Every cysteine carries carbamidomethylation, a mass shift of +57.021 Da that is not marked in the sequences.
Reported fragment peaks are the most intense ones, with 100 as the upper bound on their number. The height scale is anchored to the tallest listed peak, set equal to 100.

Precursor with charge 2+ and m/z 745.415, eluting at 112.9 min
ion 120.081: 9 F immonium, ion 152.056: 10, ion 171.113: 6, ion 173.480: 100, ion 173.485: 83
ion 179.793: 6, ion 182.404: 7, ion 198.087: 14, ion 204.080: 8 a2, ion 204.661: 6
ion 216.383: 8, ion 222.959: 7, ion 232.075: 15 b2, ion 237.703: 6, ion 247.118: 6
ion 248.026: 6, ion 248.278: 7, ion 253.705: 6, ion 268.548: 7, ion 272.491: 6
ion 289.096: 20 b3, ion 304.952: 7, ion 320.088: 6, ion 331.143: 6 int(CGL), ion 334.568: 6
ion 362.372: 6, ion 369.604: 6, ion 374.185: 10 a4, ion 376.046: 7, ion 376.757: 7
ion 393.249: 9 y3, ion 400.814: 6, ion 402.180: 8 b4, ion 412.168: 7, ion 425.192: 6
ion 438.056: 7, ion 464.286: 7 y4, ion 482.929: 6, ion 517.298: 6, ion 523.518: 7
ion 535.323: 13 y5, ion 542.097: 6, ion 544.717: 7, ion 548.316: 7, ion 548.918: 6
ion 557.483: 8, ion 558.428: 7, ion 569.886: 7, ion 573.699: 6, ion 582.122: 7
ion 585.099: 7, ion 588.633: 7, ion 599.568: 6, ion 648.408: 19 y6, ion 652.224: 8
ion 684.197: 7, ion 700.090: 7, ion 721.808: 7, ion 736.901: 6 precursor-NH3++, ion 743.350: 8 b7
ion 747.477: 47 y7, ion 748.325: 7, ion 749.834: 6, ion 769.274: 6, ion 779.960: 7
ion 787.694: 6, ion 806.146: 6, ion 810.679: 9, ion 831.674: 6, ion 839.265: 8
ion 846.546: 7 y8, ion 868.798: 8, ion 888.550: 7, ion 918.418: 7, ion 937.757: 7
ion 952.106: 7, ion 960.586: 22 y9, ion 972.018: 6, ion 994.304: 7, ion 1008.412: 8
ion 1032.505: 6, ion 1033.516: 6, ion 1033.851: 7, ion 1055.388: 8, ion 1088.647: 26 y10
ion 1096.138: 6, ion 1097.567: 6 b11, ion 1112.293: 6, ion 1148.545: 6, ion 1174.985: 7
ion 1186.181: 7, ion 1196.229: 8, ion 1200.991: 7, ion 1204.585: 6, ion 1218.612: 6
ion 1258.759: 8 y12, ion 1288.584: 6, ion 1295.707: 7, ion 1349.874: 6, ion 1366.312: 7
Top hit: ACGLQNVVLAAFVK
Assignment confidence: 0.99
Next best: none found
PTMs: only the fixed ones | Chemical formula: C67H112N18O18S | Cleavages seen: 10 of 13 | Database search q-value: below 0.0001

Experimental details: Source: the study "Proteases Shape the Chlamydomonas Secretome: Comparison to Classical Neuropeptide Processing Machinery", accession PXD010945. The sample derives from Chlamydomonas reinhardtii. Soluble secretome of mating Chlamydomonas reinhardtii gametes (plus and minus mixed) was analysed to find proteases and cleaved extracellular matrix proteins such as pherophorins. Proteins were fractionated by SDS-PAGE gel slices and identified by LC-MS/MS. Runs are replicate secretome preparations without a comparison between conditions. Recorded for this sample: material: soluble secretome of mating gametes; extract: SDS-PAGE gel slice, tryptic digest. Enzymatic digestion was performed using trypsin. The mass spectrometer used was Orbitrap Fusion, with HCD as the fragmentation method.